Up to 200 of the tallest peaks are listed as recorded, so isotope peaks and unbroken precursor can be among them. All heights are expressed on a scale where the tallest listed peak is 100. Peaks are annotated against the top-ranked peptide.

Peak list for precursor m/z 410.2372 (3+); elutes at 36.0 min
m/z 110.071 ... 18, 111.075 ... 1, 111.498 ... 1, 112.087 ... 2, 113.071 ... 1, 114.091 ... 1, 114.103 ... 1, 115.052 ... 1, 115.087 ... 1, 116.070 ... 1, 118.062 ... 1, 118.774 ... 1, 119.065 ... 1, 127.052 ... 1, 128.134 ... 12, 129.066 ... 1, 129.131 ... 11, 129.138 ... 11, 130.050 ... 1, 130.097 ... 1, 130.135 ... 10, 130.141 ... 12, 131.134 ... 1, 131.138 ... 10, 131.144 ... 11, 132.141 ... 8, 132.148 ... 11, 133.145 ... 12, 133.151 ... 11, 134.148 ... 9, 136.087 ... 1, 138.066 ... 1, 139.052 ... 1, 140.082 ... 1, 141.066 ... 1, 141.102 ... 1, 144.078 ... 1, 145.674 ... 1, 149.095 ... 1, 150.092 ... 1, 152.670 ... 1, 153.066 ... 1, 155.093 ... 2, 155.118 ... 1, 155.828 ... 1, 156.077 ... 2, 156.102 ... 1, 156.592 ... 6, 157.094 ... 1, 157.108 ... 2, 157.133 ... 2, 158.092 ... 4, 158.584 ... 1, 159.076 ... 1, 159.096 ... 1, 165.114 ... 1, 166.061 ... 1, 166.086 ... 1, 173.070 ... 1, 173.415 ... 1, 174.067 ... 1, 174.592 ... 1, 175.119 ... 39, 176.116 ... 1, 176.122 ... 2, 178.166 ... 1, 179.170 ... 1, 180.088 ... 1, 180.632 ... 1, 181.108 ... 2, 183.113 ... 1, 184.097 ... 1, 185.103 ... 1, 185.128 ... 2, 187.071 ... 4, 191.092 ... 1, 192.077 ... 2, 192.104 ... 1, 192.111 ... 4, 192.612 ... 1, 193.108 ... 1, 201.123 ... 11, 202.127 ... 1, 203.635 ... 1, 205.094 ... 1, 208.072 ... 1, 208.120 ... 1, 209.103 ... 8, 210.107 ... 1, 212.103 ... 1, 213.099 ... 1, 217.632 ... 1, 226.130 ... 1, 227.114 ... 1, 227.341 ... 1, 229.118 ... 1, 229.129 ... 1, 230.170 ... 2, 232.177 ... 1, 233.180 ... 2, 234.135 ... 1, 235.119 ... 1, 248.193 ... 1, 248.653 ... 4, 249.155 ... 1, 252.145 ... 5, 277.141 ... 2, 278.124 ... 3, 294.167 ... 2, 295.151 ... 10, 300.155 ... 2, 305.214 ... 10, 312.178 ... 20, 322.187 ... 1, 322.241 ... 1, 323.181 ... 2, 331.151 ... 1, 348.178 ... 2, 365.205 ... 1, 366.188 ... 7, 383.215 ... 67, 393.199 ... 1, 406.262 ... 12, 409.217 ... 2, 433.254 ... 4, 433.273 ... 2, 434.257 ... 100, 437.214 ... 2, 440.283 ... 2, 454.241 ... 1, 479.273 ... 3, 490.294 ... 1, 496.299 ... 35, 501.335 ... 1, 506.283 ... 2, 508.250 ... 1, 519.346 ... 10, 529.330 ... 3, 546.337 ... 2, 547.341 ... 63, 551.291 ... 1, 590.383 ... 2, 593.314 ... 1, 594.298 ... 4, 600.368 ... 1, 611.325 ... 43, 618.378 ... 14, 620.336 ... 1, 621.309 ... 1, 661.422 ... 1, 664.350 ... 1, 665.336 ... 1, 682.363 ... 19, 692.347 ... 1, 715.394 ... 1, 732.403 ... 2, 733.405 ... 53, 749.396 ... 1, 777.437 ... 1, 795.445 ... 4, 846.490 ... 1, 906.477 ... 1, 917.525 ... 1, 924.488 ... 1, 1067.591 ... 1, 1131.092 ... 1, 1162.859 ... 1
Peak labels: [(175.119, "y1"), (312.178, "y2"), (156.592, "y2²⁺"), (383.215, "y3"), (192.111, "y3²⁺"), (496.299, "y4"), (248.653, "y4²⁺"), (611.325, "y5"), (682.363, "y6"), (795.445, "y7"), (434.257, "b1"), (547.341, "b2"), (618.378, "b3"), (733.405, "b4"), (846.490, "b5"), (917.525, "b6"), (157.108, "y1-H2O"), (158.092, "y1-NH3"), (294.167, "y2-H2O"), (295.151, "y2-NH3"), (365.205, "y3-H2O"), (366.188, "y3-NH3"), (479.273, "y4-NH3"), (593.314, "y5-H2O"), (594.298, "y5-NH3"), (664.350, "y6-H2O"), (665.336, "y6-NH3"), (777.437, "y7-H2O"), (529.330, "b2-H2O"), (600.368, "b3-H2O"), (715.394, "b4-H2O"), (406.262, "a1"), (519.346, "a2"), (590.383, "a3"), (157.133, "LA-CO internal"), (159.076, "AD-CO internal"), (181.108, "AH-CO internal"), (185.128, "LA internal"), (187.071, "AD internal"), (201.123, "DI-CO internal"), (209.103, "AH internal"), (229.118, "DI internal"), (300.155, "LAD internal"), (322.187, "IAH internal"), (437.214, "DIAH internal"), (110.071, "imm(H)"), (112.087, "imm(R-NH3)"), (305.214, "cleaved tag"), (128.134, "reporter ion"), (129.131, "reporter ion"), (129.138, "reporter ion"), (130.135, "reporter ion"), (130.141, "reporter ion"), (131.134, "reporter ion"), (131.138, "reporter ion"), (131.144, "reporter ion"), (132.141, "reporter ion"), (132.148, "reporter ion"), (133.145, "reporter ion"), (133.151, "reporter ion"), (134.148, "reporter ion"), (111.075, "imm(H) isotope"), (157.094, "y2²⁺ isotope"), (159.096, "y1-NH3 isotope"), (176.122, "y1 isotope"), (192.612, "y3²⁺ isotope"), (202.127, "DI-CO internal isotope"), (210.107, "AH internal isotope"), (249.155, "y4²⁺ isotope")]
Peptide: (tmtpro)-ELADIAHR (confidence 0.99)
PTMs: a TMTpro tag on the N-terminus
Theoretical neutral mass: 1227.6896 Da
Explained intensity: 90%
Backbone bonds with an ion: 7 of 7
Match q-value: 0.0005
Residues whose order the peaks leave open: none

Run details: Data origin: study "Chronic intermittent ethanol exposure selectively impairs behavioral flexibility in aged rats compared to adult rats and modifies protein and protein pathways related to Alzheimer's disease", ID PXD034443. Sample species: Rattus norvegicus. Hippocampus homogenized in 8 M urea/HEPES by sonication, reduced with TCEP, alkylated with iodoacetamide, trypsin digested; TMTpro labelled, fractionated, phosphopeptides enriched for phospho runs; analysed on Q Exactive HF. Sample details: material: hippocampus; time: aged (70 weeks old at start); tmt mix: ethanol gavage and water gavage rats; fraction: 19. The sample was digested using trypsin. Spectra were acquired on Q Exactive HF.